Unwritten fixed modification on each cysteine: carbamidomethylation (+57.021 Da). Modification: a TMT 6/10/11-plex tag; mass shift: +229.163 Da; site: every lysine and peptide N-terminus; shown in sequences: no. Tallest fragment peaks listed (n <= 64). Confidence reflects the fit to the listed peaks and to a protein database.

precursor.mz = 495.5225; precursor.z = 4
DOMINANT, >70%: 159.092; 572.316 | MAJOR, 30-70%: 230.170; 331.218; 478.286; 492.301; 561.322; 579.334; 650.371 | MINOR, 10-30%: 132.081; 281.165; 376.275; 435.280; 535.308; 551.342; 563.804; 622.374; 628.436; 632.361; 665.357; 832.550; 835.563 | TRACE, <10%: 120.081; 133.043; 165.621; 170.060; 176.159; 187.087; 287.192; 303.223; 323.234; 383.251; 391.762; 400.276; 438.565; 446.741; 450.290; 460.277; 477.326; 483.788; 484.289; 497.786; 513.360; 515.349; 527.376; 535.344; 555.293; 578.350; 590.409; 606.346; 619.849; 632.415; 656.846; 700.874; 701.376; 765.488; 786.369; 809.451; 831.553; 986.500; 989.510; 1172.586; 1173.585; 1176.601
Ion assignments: y1 +K (376.275), y3(2+) +LR (323.234), y4(2+) +H (391.762), y5(2+) +S (435.280), y6(2+) +N (492.301), y7(2+) +C (572.316), y8(2+) +W (665.357), y9(2+) +A (700.874), b1 +T (331.218), b2 +F (478.286), b3 +T (579.334), b4 +A (650.371), y2-NH3 (515.349), y3-NH3 (628.436), y4-NH3 (765.488), y4-NH3(2+) (383.251), y6-NH3(2+) (483.788), y7-NH3(2+) (563.804), y8-NH3(2+) (656.846), b2-H2O (460.277), b3-H2O (561.322), b4-H2O (632.361), a1 (303.223), a2 (450.290), a3 (551.342), a4 (622.374), immonium F (120.081), immonium C(cam) (133.043), immonium W (159.092), intact tag (230.170), y9(2+) iso1 (701.376)
Peptide matches:
#1 TFTAWCNSHLRK [99%]
Formula: C83[13C]8H141N23[15N]2O22S
Bonds covered: 10 of 11
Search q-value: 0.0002

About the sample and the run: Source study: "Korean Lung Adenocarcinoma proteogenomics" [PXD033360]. The sample originates from Homo sapiens. Experimental condition: material: lung tissue; clinical group: never-smoker lung adenocarcinoma without EGFR or ALK alteration; extract: tryptic peptides, high-pH reversed-phase fraction, global proteome; fraction: 24. Enzyme used for proteolysis: trypsin. Instrument used: Q Exactive. Fragmentation used: HCD.